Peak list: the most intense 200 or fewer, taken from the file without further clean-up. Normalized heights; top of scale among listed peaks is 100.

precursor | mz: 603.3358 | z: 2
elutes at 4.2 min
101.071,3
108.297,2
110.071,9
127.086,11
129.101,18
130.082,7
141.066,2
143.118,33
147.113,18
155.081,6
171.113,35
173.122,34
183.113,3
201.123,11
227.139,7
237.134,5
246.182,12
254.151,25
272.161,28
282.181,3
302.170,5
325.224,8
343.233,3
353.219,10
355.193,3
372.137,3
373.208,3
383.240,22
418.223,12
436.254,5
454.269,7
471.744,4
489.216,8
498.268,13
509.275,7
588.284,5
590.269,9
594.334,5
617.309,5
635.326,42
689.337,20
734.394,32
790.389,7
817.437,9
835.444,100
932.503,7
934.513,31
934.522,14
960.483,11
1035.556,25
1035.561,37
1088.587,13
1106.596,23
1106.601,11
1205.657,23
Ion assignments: {"147.113": "y1", "246.182": "y2", "383.240": "y3", "498.268": "y4", "635.326": "y5", "734.394": "y6", "835.444": "y7", "418.223": "y7++", "934.513": "y8", "1035.556": "y9", "1106.596": "y10", "171.113": "b2", "272.161": "b3", "960.483": "b9", "129.101": "y1-H2O", "617.309": "y5-H2O", "817.437": "y7-H2O", "509.275": "y9-H2O++", "1088.587": "y10-H2O", "254.151": "b3-H2O", "353.219": "b4-H2O", "454.269": "b5-H2O", "471.744": "b9-H2O++", "143.118": "a2", "594.334": "precursor-H2O++", "1205.657": "precursor", "183.113": "TV-H2O internal", "201.123": "TV internal", "237.134": "VH internal", "302.170": "TVT internal", "373.208": "ATVT internal", "110.071": "immonium H"}
Sequence: VATVTVHDHVK
How sure: 99%
Molecular formula: C53H88N16O16
Monoisotopic mass: 1204.6564 Da
Error: +0.5 ppm
Bond coverage: 10 of 10
Precursor neutral mass: 1204.657 Da
Specificity: one end was not made by the enzyme
Residues the ladder does not order: none

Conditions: Digestion: trypsin.